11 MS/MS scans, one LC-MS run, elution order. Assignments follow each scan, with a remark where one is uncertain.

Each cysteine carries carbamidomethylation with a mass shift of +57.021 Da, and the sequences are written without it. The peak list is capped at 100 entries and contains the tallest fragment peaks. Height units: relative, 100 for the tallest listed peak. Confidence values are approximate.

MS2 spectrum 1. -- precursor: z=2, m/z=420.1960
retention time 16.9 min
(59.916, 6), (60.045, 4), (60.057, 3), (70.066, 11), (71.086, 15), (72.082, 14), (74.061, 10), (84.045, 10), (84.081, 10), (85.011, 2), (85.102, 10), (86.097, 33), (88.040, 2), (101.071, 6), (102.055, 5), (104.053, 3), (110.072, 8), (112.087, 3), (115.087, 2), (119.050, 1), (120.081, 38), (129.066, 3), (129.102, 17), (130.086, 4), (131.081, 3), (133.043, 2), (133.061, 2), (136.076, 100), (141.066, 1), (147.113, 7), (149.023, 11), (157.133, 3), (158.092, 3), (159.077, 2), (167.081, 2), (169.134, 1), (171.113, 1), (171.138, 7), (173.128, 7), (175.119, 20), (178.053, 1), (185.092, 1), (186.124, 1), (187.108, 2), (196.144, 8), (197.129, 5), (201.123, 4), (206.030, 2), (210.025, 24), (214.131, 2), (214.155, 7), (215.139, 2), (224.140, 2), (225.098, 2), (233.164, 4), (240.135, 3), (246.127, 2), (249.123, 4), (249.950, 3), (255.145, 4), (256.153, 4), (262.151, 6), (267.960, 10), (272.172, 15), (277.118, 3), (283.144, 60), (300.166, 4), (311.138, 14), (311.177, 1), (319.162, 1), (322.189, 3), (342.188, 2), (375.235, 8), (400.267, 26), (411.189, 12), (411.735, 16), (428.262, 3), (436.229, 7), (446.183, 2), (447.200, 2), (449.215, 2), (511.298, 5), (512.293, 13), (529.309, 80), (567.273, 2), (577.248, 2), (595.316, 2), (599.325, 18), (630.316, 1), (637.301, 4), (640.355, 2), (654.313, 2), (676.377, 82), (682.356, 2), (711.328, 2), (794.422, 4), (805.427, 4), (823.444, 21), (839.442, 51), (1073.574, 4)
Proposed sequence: QGSMNFR
Confidence: fairly high, 90%
Modified residues: none
Precursor mass error: +2.2 ppm
Explained intensity: 12%
Matched peaks:
60.045,S immonium
84.045,Q-17 immonium
101.071,a1
104.053,M immonium
112.087,R-17 immonium
120.081,F immonium
158.092,a2
175.119,y1
322.189,y2
411.189,precursor-18^2+
436.229,y3
567.273,y4
654.313,y5
711.328,y6

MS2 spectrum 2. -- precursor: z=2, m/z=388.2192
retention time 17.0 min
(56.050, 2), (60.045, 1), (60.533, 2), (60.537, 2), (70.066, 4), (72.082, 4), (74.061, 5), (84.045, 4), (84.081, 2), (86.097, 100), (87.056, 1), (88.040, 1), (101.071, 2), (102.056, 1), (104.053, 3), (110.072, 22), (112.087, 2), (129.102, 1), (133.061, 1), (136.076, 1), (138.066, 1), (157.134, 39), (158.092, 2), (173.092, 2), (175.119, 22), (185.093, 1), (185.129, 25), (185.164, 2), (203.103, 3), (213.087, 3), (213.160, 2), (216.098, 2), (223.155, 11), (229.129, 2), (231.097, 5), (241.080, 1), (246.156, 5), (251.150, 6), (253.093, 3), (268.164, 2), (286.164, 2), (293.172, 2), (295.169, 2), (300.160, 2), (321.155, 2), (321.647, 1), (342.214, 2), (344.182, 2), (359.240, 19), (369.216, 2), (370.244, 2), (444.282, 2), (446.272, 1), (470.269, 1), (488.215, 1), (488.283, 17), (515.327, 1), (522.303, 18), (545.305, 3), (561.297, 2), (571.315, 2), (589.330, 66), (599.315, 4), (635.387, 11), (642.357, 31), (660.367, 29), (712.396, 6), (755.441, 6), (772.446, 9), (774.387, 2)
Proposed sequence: SVTELAR
Confidence: low, 45%
Other candidates: SVTEIAR (low, 45%)
The I/L forms fit the peaks equally well.
Matched peaks for the first candidate:
60.045,a1
72.082,V immonium
74.061,T immonium
84.045,E-18 immonium
86.097,L/I immonium
102.056,E immonium
112.087,R-17 immonium
157.134,internal LA-28
158.092,y1-17
175.119,y1
185.129,internal LA
203.103,internal TE-28
213.087,internal TE-18
229.129,y2-17
231.097,internal TE
246.156,y2
286.164,y5-18^2+
295.169,y5^2+
342.214,y3-17
344.182,internal TEL
359.240,y3
470.269,y4-18
488.283,y4
571.315,y5-18
589.330,y5

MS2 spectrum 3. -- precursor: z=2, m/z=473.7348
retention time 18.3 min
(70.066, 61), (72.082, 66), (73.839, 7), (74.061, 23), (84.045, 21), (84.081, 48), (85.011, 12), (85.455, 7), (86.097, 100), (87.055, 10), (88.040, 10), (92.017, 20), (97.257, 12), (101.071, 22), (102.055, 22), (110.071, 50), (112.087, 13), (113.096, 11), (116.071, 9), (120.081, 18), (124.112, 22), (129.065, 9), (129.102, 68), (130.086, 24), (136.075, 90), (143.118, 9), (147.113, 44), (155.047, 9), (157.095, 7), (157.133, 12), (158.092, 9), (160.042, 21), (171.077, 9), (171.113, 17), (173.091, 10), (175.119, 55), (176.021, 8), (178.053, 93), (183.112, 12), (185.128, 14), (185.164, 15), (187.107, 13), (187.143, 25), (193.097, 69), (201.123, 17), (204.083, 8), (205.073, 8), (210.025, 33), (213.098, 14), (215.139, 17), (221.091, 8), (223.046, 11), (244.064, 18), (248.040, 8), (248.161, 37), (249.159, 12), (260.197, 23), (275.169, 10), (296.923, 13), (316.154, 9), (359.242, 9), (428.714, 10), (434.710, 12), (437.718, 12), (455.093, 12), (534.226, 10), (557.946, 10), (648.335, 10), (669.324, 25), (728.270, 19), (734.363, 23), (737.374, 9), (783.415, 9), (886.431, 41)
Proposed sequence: unidentified

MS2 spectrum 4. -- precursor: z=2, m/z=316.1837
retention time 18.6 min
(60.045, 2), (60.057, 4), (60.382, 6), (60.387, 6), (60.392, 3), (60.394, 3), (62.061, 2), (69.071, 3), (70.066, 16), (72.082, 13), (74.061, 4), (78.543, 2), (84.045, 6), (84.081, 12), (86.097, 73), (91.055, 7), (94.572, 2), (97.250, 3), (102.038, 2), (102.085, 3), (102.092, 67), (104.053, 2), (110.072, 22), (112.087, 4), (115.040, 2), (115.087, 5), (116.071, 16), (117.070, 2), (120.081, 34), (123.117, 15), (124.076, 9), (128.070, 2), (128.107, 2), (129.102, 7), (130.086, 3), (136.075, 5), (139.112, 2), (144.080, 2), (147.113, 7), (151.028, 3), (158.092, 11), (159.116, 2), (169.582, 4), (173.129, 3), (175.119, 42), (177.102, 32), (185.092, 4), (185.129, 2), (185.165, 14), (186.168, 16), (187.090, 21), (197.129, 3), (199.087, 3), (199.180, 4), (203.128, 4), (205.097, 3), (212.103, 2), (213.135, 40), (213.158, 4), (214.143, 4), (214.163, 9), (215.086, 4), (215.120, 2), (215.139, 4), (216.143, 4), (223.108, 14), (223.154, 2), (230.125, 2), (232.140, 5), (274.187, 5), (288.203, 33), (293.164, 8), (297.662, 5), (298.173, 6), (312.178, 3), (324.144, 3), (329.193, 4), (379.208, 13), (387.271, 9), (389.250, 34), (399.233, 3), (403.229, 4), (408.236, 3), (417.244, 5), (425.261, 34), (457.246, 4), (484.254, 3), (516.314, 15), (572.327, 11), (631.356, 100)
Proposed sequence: none found

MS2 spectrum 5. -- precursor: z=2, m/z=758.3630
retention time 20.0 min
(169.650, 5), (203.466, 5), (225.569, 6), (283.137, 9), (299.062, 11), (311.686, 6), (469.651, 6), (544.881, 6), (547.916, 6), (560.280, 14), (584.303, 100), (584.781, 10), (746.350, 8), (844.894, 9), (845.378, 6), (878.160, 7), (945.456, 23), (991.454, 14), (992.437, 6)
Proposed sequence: no confident match

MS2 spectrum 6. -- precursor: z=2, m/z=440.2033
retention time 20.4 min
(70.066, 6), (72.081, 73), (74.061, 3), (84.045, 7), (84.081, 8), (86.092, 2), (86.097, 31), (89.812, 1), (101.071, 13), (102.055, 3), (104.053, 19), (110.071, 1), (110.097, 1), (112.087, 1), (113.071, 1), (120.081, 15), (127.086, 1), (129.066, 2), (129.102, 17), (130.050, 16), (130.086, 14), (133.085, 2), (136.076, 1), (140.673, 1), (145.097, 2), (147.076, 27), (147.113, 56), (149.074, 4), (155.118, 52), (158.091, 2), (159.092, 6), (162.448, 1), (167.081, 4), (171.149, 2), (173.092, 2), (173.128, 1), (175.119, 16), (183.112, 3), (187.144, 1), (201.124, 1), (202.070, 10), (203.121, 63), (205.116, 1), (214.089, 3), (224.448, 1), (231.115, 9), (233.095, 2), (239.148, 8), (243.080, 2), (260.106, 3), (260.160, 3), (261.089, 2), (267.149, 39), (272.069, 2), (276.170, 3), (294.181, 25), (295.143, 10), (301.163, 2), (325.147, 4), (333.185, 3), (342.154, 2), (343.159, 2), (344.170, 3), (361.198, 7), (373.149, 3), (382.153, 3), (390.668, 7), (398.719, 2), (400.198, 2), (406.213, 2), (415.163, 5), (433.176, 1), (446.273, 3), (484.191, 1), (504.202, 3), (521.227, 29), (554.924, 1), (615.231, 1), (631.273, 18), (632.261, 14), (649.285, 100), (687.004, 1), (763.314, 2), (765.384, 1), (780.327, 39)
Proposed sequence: not identified

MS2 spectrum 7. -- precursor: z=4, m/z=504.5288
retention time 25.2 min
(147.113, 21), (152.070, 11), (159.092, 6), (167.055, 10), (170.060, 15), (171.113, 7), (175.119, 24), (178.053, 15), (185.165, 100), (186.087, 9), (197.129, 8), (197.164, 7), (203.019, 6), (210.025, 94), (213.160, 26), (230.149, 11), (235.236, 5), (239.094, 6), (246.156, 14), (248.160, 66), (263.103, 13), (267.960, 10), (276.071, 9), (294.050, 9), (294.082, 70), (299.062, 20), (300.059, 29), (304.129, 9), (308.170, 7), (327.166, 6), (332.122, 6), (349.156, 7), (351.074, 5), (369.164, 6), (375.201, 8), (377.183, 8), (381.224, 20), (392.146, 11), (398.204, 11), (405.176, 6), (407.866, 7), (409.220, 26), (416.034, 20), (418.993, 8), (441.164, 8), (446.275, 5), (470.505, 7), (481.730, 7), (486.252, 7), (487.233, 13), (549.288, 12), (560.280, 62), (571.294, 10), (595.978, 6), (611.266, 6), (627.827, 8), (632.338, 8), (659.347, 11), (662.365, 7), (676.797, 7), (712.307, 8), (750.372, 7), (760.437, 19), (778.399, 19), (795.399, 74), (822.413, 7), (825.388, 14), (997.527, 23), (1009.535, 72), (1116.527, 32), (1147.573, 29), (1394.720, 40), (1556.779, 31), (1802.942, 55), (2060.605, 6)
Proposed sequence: VITGLHPTQAPTHLSVDTK
Confidence: low, 45%
Other candidates: VITGLHPTQAPTHISVDTK (low, 45%)
The I/L forms fit the peaks equally well.
Matched peaks for the first candidate:
147.113,y1
185.165,a2
213.160,b2
230.149,y2-18
248.160,y2
308.170,internal GLH
327.166,internal PTQ
398.204,internal PTQA
409.220,internal TGLH
549.288,y5
662.365,y6
997.527,y9
1394.720,y13
1802.942,y17

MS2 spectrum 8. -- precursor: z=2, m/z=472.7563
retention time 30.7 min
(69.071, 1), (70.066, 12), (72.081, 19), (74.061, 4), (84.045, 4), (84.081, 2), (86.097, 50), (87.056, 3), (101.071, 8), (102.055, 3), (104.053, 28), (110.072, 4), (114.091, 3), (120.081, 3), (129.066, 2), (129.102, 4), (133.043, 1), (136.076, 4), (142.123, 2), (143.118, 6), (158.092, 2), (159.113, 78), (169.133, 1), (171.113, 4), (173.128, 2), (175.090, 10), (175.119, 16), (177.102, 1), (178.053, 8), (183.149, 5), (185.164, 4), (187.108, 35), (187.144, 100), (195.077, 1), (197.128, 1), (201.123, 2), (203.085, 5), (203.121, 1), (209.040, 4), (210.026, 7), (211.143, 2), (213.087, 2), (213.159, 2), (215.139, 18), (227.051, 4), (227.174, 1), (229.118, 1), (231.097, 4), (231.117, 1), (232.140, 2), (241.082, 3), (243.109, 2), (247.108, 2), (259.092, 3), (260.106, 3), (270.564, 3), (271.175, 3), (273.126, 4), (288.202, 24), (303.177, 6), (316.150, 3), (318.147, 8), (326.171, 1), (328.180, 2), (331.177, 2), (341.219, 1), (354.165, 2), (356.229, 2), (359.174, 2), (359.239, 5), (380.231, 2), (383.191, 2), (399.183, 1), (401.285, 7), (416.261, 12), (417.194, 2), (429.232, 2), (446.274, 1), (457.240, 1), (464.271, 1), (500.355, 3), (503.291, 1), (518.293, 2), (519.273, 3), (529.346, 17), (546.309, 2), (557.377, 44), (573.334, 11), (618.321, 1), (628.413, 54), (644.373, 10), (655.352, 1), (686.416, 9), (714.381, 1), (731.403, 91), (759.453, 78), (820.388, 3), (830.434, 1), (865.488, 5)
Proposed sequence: EELVDALR
Confidence: medium, 65%
Other candidates: something unlisted (very low, 35%)
Matched peaks:
72.081,V immonium
84.045,E-18 immonium
86.097,L/I immonium
102.055,a1
158.092,y1-17
175.119,y1
231.097,a2
241.082,b2-18
259.092,b2
271.175,y2-17
288.202,y2
354.165,b3-18
359.239,y3
457.240,y4-17
573.334,y5
686.416,y6

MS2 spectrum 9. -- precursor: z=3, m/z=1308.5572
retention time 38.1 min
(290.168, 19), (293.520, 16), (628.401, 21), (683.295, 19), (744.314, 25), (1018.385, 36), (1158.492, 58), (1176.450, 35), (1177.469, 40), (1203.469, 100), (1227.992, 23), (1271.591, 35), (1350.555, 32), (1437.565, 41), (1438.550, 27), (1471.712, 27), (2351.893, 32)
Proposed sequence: MLCTHTGTGQAITVTPEANMDQESFGGASCCLYCR
Confidence: fairly high, 90%
Modified residues: only the fixed ones
Precursor mass error: -0.3 ppm
Explained intensity: 72%
Matched peaks:
744.314,b6
1018.385,y7
1158.492,b11
1176.450,y20^2+
1203.469,y10
1271.591,b12
1350.555,y11
1437.565,y12
1471.712,b14
2351.893,y20

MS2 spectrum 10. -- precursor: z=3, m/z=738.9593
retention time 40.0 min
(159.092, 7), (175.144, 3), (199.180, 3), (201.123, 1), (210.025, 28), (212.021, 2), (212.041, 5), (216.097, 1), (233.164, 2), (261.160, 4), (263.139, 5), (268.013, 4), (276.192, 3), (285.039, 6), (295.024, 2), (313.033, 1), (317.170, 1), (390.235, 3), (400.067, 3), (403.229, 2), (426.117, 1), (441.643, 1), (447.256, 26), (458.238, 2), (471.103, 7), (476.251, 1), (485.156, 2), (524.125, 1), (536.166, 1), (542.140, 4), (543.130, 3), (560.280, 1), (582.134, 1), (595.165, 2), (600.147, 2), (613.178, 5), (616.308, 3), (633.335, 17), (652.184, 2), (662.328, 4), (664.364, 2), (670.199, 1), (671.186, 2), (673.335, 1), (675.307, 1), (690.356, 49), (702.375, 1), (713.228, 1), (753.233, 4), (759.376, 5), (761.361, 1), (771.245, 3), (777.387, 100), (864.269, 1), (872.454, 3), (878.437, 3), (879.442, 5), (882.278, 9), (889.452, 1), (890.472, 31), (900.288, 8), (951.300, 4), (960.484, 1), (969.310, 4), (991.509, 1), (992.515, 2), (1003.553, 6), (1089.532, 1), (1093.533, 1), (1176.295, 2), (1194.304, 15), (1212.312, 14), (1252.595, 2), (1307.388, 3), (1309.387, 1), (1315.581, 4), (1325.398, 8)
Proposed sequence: no peptide assigned

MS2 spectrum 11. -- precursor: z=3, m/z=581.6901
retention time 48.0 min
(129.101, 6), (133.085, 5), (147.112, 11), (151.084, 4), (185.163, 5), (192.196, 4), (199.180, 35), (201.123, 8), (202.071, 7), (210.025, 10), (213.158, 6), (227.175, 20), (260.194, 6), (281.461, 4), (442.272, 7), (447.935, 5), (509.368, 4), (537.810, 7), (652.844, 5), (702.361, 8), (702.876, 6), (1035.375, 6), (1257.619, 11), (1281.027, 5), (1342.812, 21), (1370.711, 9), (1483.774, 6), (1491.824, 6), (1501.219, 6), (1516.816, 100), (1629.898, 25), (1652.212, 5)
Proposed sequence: no confident match

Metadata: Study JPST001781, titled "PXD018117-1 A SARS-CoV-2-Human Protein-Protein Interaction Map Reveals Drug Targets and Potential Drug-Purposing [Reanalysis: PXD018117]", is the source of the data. Affinity-purification mass spectrometry was used to map physical interactions between 26 SARS-CoV-2 proteins, used as baits, and human host proteins in cultured human cells, to find druggable host factors. Digestion of the proteins employed trypsin. Note that the instrument was Q Exactive Plus.